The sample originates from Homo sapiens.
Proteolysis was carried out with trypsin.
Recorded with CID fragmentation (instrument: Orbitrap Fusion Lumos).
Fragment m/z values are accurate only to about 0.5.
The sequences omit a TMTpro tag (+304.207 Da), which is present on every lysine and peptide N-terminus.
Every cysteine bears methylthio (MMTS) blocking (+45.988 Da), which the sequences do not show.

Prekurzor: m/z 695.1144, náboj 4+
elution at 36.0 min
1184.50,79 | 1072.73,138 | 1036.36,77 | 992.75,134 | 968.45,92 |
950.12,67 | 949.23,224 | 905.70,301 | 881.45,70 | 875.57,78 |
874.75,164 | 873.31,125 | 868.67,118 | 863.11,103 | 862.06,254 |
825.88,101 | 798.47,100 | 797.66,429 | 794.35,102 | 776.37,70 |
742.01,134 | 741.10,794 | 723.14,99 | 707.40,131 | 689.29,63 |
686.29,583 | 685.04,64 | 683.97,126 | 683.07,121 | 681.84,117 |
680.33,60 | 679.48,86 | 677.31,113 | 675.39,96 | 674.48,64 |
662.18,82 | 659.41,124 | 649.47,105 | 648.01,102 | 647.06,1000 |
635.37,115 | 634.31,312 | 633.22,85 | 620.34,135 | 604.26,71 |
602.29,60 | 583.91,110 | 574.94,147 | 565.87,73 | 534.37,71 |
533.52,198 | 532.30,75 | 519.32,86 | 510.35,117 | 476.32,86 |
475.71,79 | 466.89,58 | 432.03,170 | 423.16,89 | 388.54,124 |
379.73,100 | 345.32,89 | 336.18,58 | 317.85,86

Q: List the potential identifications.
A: GGGGSSSSSSELSTPEKPPHQR (0.99)

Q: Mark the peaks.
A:
y5: 634.31
y5 2+: 317.85
y8 2+: 647.06
y10 2+: 741.10
y11 2+: 797.66
y11 3+: 532.30
y12 2+: 862.06
y13 2+: 905.70
y13 3+: 604.26
y14 2+: 949.23
y14 3+: 633.22
y15 2+: 992.75
y15 3+: 662.18
y16 2+: 1036.36
b3: 476.32
b5: 620.34
b6: 707.40
b7: 794.35
b8: 881.45
b9: 968.45
b11: 1184.50
b12 2+: 649.47
b17 2+: 1072.73
b20 3+: 825.88
b21 3+: 868.67
y3-NH3: 423.16
y4-H2O: 519.32
b5-H2O: 602.29
b6-H2O: 689.29
b7-H2O: 776.37
b11-H2O 2+: 583.91
b13-H2O 2+: 683.97
y5 M+1: 635.37

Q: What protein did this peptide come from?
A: Hamartin (TSC1, Q92574), residues 1034 to 1055.

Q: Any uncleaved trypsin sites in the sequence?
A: No missed sites.

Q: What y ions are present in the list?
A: y5, y8, y10, y11, y12, y13, y14, y15 and y16.

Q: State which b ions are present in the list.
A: b3, b5, b6, b7, b8, b9, b11, b12, b17, b20 and b21.